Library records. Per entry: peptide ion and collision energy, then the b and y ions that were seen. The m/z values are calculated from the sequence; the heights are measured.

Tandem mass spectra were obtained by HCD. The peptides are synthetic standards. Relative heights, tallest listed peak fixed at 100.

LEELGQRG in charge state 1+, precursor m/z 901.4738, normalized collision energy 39
232.14, 8 [y2]; 243.13, 100 [b2]; 360.20, 6 [y3]; 372.18, 63 [b3]; 417.22, 12 [y4];
485.26, 6 [b4]; 530.30, 35 [y5]; 659.35, 24 [y6]; 826.44, 4 [b7]

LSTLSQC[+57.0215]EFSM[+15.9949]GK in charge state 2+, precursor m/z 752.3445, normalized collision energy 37
147.11, 15 [y1]; 201.12, 56 [b2]; 204.13, 64 [y2]; 302.17, 41 [b3]; 351.17, 59 [y3];
437.68, 3 [y7^2]; 438.20, 100 [y4]; 585.27, 59 [y5]; 714.31, 28 [y6]; 874.34, 44 [y7];
1002.40, 10 [y8]; 1089.43, 44 [y9]; 1202.52, 8 [y10]

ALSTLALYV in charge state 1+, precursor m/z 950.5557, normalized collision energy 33
185.13, 89 [b2]; 272.16, 23 [b3]; 281.15, 41 [y2]; 373.21, 100 [b4]; 486.29, 71 [b5];
557.33, 72 [b6]; 670.41, 10 [b7]

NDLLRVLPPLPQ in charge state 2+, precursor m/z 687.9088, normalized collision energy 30
147.08, 16 [y1]; 230.08, 3 [b2]; 244.13, 100 [y2]; 343.16, 2 [b3]; 357.21, 2 [y3];
412.75, 3 [b7^2]; 454.27, 2 [y4]; 461.28, 13 [b8^2]; 509.81, 8 [b9^2]; 551.32, 44 [y5];
566.35, 2 [b10^2]; 612.35, 2 [b5]; 614.87, 2 [b11^2]; 711.41, 6 [b6]; 824.50, 44 [b7];
921.55, 2 [b8]; 1131.69, 74 [b10]

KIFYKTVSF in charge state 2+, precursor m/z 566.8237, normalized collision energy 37
166.09, 95 [y1]; 242.19, 21 [b2]; 253.12, 100 [y2]; 389.25, 16 [b3]; 552.32, 16 [b4];
581.33, 37 [y5]; 680.41, 11 [b5]; 744.39, 16 [y6]; 891.46, 16 [y7]

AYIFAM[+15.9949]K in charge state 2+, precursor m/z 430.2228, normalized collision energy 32
147.11, 14 [y1]; 235.11, 72 [b2]; 294.15, 52 [y2]; 313.17, 3 [y5^2]; 348.19, 4 [b3];
365.19, 64 [y3]; 495.26, 3 [b4]; 512.25, 100 [y4]; 625.34, 74 [y5]; 788.40, 6 [y6]

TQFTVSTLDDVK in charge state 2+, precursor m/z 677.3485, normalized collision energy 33
147.11, 22 [y1]; 230.11, 100 [b2]; 246.18, 12 [y2]; 361.21, 8 [y3]; 377.18, 16 [b3];
476.24, 12 [y4]; 478.23, 6 [b4]; 562.80, 3 [y10^2]; 589.32, 9 [y5]; 690.37, 10 [y6];
777.40, 41 [y7]; 876.47, 22 [y8]; 977.51, 29 [y9]; 1108.52, 6 [b10]; 1124.58, 59 [y10]

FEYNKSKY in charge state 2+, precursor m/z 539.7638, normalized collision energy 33
182.08, 38 [y1]; 277.12, 91 [b2]; 310.18, 20 [y2]; 320.18, 4 [y5^2]; 397.21, 20 [y3];
401.71, 22 [y6^2]; 440.18, 5 [b3]; 449.23, 7 [b7^2]; 466.23, 15 [y7^2]; 525.30, 27 [y4];
554.22, 4 [b4]; 639.35, 38 [y5]; 682.32, 4 [b5]; 769.35, 11 [b6]; 802.41, 100 [y6];
897.45, 5 [b7]; 931.45, 33 [y7]

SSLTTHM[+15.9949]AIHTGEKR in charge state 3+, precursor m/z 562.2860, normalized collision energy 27
175.07, 12 [b2]; 175.12, 25 [y1]; 303.21, 25 [y2]; 364.20, 25 [y6^2]; 389.20, 12 [b4];
489.28, 12 [y4]; 529.77, 25 [y9^2]; 548.27, 25 [b10^2]; 590.33, 38 [y5]; 598.30, 50 [y10^2];
598.79, 25 [b11^2]; 648.83, 50 [y11^2]; 691.82, 50 [b13^2]; 699.35, 100 [y12^2]; 727.38, 12 [y6];
755.89, 50 [y13^2]

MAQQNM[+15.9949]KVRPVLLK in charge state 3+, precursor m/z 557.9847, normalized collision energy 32
147.11, 98 [y1]; 203.08, 44 [b2]; 260.20, 36 [y2]; 331.14, 24 [b3]; 459.20, 6 [b4];
569.40, 14 [y5]; 607.38, 34 [y10^2]; 650.34, 28 [b11^2]; 671.41, 60 [y11^2]; 706.88, 66 [b12^2];
725.50, 18 [y6]; 735.43, 68 [y12^2]; 763.42, 20 [b13^2]; 770.95, 100 [y13^2]; 824.57, 8 [y7];
952.67, 8 [y8]